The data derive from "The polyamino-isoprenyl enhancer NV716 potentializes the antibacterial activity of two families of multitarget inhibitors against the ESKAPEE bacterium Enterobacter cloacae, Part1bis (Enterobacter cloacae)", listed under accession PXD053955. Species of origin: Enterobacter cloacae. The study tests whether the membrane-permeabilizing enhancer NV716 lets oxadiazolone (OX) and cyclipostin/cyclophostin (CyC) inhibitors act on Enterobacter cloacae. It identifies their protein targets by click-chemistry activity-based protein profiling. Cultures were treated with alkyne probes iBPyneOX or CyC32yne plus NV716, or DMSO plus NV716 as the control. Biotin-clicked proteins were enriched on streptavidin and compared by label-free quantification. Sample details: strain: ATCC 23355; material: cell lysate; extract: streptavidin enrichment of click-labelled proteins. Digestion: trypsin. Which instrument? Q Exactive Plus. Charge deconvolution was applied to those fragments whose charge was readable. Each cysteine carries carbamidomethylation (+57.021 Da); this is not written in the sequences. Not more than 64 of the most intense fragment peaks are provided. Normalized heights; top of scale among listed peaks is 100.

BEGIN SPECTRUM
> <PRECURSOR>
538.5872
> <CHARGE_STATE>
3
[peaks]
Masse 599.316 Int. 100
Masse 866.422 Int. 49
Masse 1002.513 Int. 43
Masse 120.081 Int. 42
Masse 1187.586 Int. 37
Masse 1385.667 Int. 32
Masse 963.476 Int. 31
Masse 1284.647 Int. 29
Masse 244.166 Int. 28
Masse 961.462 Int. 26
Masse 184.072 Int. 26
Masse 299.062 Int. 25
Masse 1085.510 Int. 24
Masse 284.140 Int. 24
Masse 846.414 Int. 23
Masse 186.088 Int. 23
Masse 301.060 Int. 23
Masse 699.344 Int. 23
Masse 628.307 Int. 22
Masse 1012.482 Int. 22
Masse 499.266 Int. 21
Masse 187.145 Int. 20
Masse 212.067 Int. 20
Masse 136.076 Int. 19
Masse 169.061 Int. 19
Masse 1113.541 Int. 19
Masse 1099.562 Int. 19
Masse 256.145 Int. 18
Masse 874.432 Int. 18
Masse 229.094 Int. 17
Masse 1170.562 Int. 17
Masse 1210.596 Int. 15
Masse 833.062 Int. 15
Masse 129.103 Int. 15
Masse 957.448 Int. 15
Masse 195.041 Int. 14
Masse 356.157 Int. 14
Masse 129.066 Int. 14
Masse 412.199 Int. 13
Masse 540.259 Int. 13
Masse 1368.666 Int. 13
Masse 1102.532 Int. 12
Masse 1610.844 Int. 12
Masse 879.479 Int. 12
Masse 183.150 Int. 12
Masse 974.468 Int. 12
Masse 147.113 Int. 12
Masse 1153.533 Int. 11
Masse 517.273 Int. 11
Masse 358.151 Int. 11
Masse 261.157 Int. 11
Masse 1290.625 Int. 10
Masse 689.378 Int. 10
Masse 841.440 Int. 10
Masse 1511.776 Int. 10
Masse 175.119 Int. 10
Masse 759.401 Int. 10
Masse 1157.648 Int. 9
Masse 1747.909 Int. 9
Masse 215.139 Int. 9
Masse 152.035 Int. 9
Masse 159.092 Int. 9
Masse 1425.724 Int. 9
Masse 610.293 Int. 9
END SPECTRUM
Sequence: NNPWQQFAETHNK
Match confidence: 0.99
Alternatives: none in contention
Modified residues: none
Precursor error: +0.9 ppm
Share of listed intensity explained: 28%
Bond coverage: 9 of 12
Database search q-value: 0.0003
Species: Enterobacter cloacae
Observed mass: 1612.740 Da
Ion assignments:
147.113 y1
261.157 y2
499.266 y4
628.307 y5
699.344 y6
846.414 y7
974.468 y8
1102.532 y9
1385.667 y11
229.094 b2
129.103 y1-H2O
610.293 y5-H2O
957.448 y8-NH3
1085.510 y9-NH3
212.067 b2-NH3
412.199 internal-PWQ
540.259 internal-PWQQ
120.081 Imm-F
159.092 Imm-W